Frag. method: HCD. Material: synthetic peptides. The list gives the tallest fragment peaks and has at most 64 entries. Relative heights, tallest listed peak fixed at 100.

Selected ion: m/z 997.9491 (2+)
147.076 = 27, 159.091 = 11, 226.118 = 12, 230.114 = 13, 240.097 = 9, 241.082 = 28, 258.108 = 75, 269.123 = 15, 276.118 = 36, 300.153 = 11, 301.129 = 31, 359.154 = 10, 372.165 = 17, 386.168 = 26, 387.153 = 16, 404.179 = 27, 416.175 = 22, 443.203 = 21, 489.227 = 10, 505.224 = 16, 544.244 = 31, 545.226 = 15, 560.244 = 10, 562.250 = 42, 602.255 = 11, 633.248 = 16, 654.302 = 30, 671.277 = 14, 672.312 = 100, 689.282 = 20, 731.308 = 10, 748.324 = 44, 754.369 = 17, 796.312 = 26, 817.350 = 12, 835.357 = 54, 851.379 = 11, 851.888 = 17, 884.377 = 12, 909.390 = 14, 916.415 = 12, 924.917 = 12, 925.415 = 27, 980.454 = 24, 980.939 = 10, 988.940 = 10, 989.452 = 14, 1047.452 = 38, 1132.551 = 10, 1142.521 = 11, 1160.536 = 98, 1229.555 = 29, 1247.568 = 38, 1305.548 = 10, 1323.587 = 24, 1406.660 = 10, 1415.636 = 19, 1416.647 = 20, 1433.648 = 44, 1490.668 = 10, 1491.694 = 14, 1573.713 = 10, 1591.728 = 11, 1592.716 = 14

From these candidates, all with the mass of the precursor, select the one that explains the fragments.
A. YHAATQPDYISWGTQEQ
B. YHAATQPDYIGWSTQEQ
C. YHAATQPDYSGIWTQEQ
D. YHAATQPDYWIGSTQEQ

Which one? A, YHAATQPDYISWGTQEQ.

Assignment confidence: very strong, 99%
Peak identities:
y1: 147.076
y2: 276.118
y3: 404.179
y4: 505.224
y5: 562.250
y6: 748.324
y7: 835.357
y11: 1323.587
y16++: 916.415
b2: 301.129
b3: 372.165
b4: 443.203
b5: 544.244
b6: 672.312
b9: 1047.452
b10: 1160.536
b11: 1247.568
b12: 1433.648
b13: 1490.668
b14: 1591.728
b16++: 924.917
y2-H2O: 258.108
y3-H2O: 386.168
y3-NH3: 387.153
y5-NH3: 545.226
y6-NH3: 731.308
y7-H2O: 817.350
b6-H2O: 654.302
b10-H2O: 1142.521
b11-H2O: 1229.555
b12-H2O: 1415.636
b14-H2O: 1573.713
b15-H2O++: 851.379
b15-NH3++: 851.888
parent-H2O++: 988.940
int QP: 226.118
int TQ: 230.114
int TQE: 359.154
int GTQE: 416.175
imm. W: 159.091
b16++ iso1: 925.415
b12-H2O iso1: 1416.647